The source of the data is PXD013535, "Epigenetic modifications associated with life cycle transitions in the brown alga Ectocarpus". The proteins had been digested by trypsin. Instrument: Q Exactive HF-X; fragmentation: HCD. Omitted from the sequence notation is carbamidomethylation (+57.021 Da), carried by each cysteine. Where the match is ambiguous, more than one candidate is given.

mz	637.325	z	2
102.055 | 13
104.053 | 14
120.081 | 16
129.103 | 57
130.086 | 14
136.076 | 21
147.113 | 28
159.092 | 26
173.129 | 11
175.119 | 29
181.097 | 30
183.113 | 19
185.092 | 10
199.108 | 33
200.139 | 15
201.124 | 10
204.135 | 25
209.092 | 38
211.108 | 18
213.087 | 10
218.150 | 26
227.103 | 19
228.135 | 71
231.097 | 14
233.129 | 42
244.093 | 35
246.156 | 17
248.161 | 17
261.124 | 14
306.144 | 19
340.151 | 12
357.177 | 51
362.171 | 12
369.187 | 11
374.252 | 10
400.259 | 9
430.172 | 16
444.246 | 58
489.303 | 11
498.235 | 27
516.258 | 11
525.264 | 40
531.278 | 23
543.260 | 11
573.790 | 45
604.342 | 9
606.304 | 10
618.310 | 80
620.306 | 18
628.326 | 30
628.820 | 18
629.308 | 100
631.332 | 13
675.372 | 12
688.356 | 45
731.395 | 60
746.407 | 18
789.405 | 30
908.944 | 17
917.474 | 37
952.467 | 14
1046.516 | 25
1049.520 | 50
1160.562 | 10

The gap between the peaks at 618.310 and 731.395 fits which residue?
The separation is 113.085, consistent with leucine or isoleucine (L/I) at residue mass 113.084.

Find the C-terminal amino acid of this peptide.
K (lysine).

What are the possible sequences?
{"INEWISSPEAK": "near certain"}

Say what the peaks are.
{"102.055": "imm. E", "129.103": "y1-H2O", "130.086": "y1-NH3", "147.113": "y1", "159.092": "imm. W", "200.139": "a2", "201.124": "y2-NH3", "211.108": "b2-NH3", "218.150": "y2", "228.135": "b2", "340.151": "b3-NH3", "357.177": "b3", "430.172": "int. NEW", "444.246": "y4", "531.278": "y5", "543.260": "b4", "618.310": "y6", "628.326": "precursor-H2O²⁺", "731.395": "y7", "917.474": "y8", "1046.516": "y9", "1160.562": "y10"}

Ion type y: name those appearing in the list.
y1, y2, y4, y5, y6, y7, y8, y9 and y10.